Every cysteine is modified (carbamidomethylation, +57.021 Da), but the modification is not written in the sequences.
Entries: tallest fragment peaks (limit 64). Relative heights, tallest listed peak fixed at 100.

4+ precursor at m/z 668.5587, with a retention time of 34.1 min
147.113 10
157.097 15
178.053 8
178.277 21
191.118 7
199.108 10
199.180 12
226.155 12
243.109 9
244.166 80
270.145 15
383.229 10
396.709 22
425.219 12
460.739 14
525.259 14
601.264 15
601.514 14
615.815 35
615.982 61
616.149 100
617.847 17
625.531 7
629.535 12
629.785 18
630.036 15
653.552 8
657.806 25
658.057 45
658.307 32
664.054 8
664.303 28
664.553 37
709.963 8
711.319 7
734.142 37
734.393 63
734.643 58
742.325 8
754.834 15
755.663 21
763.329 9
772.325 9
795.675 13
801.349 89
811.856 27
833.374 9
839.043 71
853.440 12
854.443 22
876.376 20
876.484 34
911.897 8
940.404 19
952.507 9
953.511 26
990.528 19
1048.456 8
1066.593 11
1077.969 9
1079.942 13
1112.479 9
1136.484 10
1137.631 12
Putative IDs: {"(+43.01)-IIHRNDGAENSCTERDGWCLPK": 0.80}
Fragment matches:
147.113: y1
244.166: y2
711.319: y11^2
754.834: y12^2
811.856: y13^2
876.376: y14^2
911.897: y15^2
940.404: y16^2
755.663: y19^3
801.349: y20^3
601.264: y20^4
839.043: y21^3
629.535: y21^4
157.097: b1
396.709: b6^2
425.219: b7^2
460.739: b8^2
525.259: b9^2
1077.969: b18^2
772.325: b19^3
226.155: y2-H2O
664.054: parent-H2O^4
664.303: parent-NH3^4
601.514: y20^4 isotope
629.785: y21^4 isotope
630.036: y21^4 2nd isotope
664.553: parent-NH3^4 isotope

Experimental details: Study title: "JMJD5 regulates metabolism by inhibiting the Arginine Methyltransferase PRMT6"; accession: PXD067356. Organisms in this study: Homo sapiens and Mus musculus. Sample conditions: genotype: JMJD5 wild type. The digest was prepared with trypsin. The measurements used Orbitrap Fusion Lumos as the mass spectrometer and HCD for fragmentation.